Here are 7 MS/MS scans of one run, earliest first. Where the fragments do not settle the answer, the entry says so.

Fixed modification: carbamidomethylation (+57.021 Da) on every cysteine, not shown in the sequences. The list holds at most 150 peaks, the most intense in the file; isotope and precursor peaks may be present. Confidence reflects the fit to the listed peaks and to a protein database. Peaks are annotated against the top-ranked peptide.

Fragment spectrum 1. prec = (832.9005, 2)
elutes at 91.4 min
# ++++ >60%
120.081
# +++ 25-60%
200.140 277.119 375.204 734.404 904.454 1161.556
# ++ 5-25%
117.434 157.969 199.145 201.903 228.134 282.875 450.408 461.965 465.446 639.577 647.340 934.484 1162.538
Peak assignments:
Imm-F 120.081
a2 200.140
b2 228.134
internal FE 277.119
b3 375.204
y6 647.340
y8 904.454
y11 1161.556
Proposed sequence: NLFEAGEAWSQSPTK, probability 0.90
Calculated monoisotopic mass: 1663.7842 Da
Matched intensity: 56%
From protein: Non-muscle caldesmon-like (lsp1a, A0A671U8L8)

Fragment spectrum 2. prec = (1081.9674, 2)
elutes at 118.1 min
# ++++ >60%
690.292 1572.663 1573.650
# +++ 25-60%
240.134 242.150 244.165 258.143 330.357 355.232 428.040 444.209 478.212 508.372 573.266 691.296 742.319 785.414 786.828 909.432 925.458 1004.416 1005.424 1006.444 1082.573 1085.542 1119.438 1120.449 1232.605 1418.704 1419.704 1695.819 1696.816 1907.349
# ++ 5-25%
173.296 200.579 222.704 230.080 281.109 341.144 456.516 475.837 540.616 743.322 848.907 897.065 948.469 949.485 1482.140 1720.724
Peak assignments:
b3-18 240.134
b3 258.143
internal PDQ 341.144
b5 444.209
b6-18 573.266
y6 742.319
y6 13C 743.322
y13^2 786.828
y8 1004.416
y8 13C 1005.424
y9 1119.438
y9 13C 1120.449
y13 1572.663
Proposed sequence: GTVADFPDQLDFDSSNCFK, probability 0.90
Calculated monoisotopic mass: 2161.9262 Da
Matched intensity: 28%
From protein: Arsenite methyltransferase (zgc:153372, A0A671XKW9)
Likely co-fragmented peptide: LGLALNYSVFHYEIANNPK/2 at m/z 1082.07, with y2 244.165, b4 355.232, y7 785.414, y9 1085.542, y10 1232.605, y12 1418.704, y14 1695.819

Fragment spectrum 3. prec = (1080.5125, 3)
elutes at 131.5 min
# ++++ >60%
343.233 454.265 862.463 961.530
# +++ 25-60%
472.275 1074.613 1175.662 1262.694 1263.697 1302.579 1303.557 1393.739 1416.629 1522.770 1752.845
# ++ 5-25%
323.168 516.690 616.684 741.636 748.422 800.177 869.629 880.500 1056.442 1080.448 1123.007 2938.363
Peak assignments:
b3-17 323.168
y3 343.233
y4-18 454.265
y4 472.275
y6 748.422
y7 862.463
y8 961.530
y9 1074.613
y10 1175.662
y11 1262.694
y11 13C 1263.697
b13 1302.579
y12 1393.739
b14 1416.629
y13 1522.770
y15 1752.845
Proposed sequence: KPNSDEGTASSEVNATEEMSTLVNYIEPVK, probability 0.90
Calculated monoisotopic mass: 3238.5187 Da
Matched intensity: 75%
From protein: 1-phosphatidylinositol 4,5-bisphosphate phosphodiesterase (PLCB3, A0A671Z1H4)

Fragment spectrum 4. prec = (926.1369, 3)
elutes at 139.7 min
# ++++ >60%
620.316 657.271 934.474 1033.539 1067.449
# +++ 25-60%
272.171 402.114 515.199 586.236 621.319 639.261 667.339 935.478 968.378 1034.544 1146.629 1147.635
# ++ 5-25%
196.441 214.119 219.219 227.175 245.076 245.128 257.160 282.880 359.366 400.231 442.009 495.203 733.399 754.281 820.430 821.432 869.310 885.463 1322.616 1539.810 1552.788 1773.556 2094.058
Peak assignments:
y2 272.171
y3 400.231
y5 620.316
y5 13C 621.319
y6 733.399
y7 820.430
y7 13C 821.432
b10 885.463
y8 934.474
y8 13C 935.478
y9 1033.539
y9 13C 1034.544
y10 1146.629
y10 13C 1147.635
Proposed sequence: AILDSAGSAVQLECSQIVNSLGYQPR, probability 0.90
Calculated monoisotopic mass: 2775.3861 Da
Matched intensity: 44%
From protein: Poly [ADP-ribose] polymerase (LOC115581324, A0A671UDR1)

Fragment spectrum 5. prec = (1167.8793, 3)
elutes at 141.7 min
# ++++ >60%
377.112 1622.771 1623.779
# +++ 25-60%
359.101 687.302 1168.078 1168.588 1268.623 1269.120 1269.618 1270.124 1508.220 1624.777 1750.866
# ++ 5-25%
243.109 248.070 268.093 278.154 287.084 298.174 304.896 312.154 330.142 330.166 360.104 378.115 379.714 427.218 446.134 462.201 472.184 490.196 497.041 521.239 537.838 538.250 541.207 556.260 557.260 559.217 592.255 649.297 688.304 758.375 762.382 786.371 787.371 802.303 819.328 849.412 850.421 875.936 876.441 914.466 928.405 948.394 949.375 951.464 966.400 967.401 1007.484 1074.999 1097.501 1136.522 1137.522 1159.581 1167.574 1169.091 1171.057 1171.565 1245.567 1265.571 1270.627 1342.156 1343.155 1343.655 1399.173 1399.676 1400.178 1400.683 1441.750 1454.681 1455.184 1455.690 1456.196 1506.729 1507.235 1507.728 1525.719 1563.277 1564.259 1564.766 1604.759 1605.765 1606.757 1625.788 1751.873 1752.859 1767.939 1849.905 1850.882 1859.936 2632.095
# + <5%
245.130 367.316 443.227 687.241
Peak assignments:
internal QN 243.109
internal FP 245.130
b2 248.070
y2 278.154
internal PVT 298.174
internal SEL-18 312.154
internal SQN 330.142
internal SEL 330.166
b3-18 359.101
b3-18 13C 360.104
b3 377.112
b3 13C 378.115
internal PVTE 427.218
internal LSQN 443.227
a4 462.201
b4-18 472.184
b4 490.196
y4 521.239
internal PVTEE 556.260
internal PVTEE 13C 557.260
b5-18 559.217
y5 649.297
internal PVTEEM 687.302
internal PVTEEM 13C 688.304
y6 762.382
b7-17 802.303
b7 819.328
y7 849.412
y7 13C 850.421
y15^2 875.936
y15^2 13C 876.441
b8-18 948.394
b8-17 949.375
b8 966.400
b8 13C 967.401
y9 1007.484
y10 1136.522
y10 13C 1137.522
b11-18 1245.567
y11 1265.571
y22^2 1268.623
y22^2 13C 1269.120
y22^2 13C2 1269.618
y22^2 13C3 1270.124
y23^2 1342.156
y24^2 1399.173
y24^2 13C 1399.676
y24^2 13C2 1400.178
y24^2 13C3 1400.683
y25-17^2 1454.681
y25-17^2 13C 1455.184
y25-17^2 13C2 1455.690
y25-17^2 13C3 1456.196
y26^2 1506.729
y26^2 13C 1507.235
y26^2 13C2 1507.728
y26^2 13C3 1508.220
y13 1525.719
y27^2 1563.277
y14-18 1604.759
y14-18 13C 1605.765
y14-18 13C2 1606.757
y14 1622.771
y14 13C 1623.779
y14 13C2 1624.777
y14 13C3 1625.788
y15 1750.866
y15 13C 1751.873
Proposed sequence: CSELSQNFPVTEEMVKPFLEEGTSLQNEMK, probability 0.99
Calculated monoisotopic mass: 3500.6150 Da
Matched intensity: 76%

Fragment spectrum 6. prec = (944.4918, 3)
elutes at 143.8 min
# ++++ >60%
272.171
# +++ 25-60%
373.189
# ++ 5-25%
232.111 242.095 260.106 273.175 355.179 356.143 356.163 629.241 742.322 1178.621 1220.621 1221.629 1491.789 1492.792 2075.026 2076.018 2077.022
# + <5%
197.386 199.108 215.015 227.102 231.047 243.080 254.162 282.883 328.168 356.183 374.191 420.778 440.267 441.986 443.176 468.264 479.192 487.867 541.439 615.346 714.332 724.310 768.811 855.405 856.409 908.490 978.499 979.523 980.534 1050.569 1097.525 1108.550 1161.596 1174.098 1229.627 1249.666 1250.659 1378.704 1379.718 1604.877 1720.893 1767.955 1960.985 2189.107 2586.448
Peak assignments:
internal PE-28 199.108
internal PE 227.102
a2 232.111
b2-18 242.095
b2-17 243.080
y2-18 254.162
b2 260.106
y2 272.171
y2 13C 273.175
b3-18 355.179
internal PEE 356.143
b3-17 356.163
b3 373.189
b3 13C 374.191
internal PEES 443.176
b4-18 468.264
internal PEESAD 629.241
y8 908.490
y9 979.523
y9 13C 980.534
y10 1050.569
y11-17 1161.596
y11 1178.621
y12 1249.666
y12 13C 1250.659
y13 1378.704
y13 13C 1379.718
y14 1491.789
y14 13C 1492.792
y15 1604.877
Proposed sequence: QMLLPEESADLLLEAQAATGHIIDPR, probability 0.90
Calculated monoisotopic mass: 2830.4535 Da
Matched intensity: 70%
From protein: Desmoplakin b (LOC115591463, A0A671W225)

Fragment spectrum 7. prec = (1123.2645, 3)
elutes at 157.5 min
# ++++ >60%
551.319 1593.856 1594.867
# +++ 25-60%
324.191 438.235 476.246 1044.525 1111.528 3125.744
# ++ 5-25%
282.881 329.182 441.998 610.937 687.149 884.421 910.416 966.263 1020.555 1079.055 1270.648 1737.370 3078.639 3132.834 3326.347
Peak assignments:
b3 324.191
b4 438.235
y4 476.246
b5 551.319
y10 1270.648
y13 1593.856
y13 13C 1594.867
Proposed sequence: [Gln->pyro-Glu]-QLVNLPAGSAEAALDEVLPLIQVYQYLETAR, probability 0.60

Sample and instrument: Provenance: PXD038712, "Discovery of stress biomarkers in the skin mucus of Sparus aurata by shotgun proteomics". Sampled organism(s): Sparus aurata. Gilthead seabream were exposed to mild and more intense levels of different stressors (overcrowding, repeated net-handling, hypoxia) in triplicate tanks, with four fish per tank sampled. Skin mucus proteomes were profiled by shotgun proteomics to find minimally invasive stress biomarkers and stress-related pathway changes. Recorded for this sample: material: skin mucus; treatment: hypoxia. The digestion used trypsin. Spectra from Q Exactive.